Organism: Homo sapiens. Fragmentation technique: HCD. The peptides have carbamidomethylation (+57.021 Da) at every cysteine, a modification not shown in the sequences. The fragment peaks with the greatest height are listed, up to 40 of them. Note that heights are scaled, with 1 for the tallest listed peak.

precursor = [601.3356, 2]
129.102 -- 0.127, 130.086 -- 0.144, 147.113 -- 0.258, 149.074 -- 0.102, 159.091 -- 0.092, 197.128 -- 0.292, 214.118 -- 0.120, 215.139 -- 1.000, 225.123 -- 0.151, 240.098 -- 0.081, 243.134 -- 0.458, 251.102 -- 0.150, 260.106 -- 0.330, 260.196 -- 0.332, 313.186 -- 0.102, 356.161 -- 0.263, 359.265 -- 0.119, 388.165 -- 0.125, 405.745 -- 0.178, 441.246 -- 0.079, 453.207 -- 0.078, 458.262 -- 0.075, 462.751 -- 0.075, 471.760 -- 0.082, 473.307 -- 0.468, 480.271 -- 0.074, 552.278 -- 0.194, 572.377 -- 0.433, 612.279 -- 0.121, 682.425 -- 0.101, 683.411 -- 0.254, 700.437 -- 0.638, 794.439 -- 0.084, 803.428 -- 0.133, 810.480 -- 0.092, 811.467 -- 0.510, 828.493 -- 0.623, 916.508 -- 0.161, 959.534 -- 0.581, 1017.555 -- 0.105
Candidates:
* ELMQQVNVLK - 99%
Modified residues: none
Calculated monoisotopic mass: 1200.6536 Da
Organism: Homo sapiens
Residues whose order the peaks leave open: E1-L2
What each peak is:
- y1-H2O, 129.102
- y1-NH3, 130.086
- y1, 147.113
- VN internal, 214.118
- a2, 215.139
- b2-H2O, 225.123
- b2, 243.134
- MQ internal, 260.106
- y2, 260.196
- VNV internal, 313.186
- b3-H2O, 356.161
- y3, 359.265
- MQQ internal, 388.165
- QVNV internal, 441.246
- y8-NH3++, 471.760
- y4, 473.307
- y8++, 480.271
- y5, 572.377
- b5-H2O, 612.279
- y6-NH3, 683.411
- y6, 700.437
- y7-NH3, 811.467
- y7, 828.493
- y8, 959.534